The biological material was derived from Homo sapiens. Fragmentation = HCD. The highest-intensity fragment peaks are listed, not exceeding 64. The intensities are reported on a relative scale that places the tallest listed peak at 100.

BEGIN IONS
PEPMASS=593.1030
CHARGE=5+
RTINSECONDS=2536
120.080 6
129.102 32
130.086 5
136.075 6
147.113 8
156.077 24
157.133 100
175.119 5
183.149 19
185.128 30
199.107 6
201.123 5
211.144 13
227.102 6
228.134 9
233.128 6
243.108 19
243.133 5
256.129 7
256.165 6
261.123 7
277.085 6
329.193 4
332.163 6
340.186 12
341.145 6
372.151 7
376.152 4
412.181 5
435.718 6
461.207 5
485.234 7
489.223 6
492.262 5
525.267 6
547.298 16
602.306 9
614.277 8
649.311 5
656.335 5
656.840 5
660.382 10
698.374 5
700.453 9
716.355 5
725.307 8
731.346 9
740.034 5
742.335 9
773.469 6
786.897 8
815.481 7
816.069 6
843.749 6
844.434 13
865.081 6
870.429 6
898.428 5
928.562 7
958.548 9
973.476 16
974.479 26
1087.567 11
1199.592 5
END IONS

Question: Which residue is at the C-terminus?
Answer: Residue: histidine (H).

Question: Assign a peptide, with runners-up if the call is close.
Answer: AIAIM(ox)EVAHGKDHPYISEIKQEIESH (almost certain)

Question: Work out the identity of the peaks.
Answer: 156.08 is y1, 243.11 is y2, 372.15 is y3, 485.23 is y4, 614.28 is y5, 742.34 is y6, 870.43 is y7, 435.72 is y7 2+, 492.26 is y8 2+, 1199.59 is y10, 656.84 is y11 2+, 786.90 is y13 2+, 716.36 is y18 3+, 740.03 is y19 3+, 816.07 is y21 3+, 865.08 is y22 3+, 185.13 is b2, 256.17 is b3, 725.31 is y6-NH3, 157.13 is a2, 201.12 is int IS, 233.13 is int PY-CO, 243.13 is int EI, 261.12 is int PY, 277.09 is int M(ox)E, 332.16 is int AIM(ox), 376.15 is int M(ox)EV, 461.21 is int AIM(ox)E, 136.08 is Imm-Y